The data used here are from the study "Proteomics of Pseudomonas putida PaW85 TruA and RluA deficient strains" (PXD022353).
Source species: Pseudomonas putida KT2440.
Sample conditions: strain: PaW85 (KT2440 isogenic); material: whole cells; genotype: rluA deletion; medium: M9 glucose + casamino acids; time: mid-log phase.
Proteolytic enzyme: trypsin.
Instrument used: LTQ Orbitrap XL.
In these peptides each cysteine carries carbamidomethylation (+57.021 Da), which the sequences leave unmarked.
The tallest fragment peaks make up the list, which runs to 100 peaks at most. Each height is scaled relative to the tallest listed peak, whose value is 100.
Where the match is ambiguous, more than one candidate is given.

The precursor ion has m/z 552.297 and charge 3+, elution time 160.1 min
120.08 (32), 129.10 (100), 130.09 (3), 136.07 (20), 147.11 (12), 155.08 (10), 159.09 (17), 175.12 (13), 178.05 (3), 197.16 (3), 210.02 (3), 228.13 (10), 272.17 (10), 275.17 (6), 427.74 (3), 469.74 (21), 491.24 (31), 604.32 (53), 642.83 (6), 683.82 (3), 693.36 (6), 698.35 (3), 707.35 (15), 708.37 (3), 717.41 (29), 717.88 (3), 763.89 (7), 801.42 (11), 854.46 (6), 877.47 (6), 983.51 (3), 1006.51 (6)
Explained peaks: y1 (175.12) | y7²⁺ (427.74) | b8²⁺ (469.74) | y4 (491.24) | y5 (604.32) | y11²⁺ (642.83) | y12-H2O²⁺ (698.35) | y12²⁺ (707.35) | y6 (717.41) | y13²⁺ (763.89) | b7 (801.42) | y7 (854.46) | y8 (983.51)
Proposed peptides:
* KIEMGIEHLLGMQR, probability 0.99
Mods: none; Matched intensity: 44%; Cleavages seen: 9 of 13; Measured neutral mass: 1653.869 Da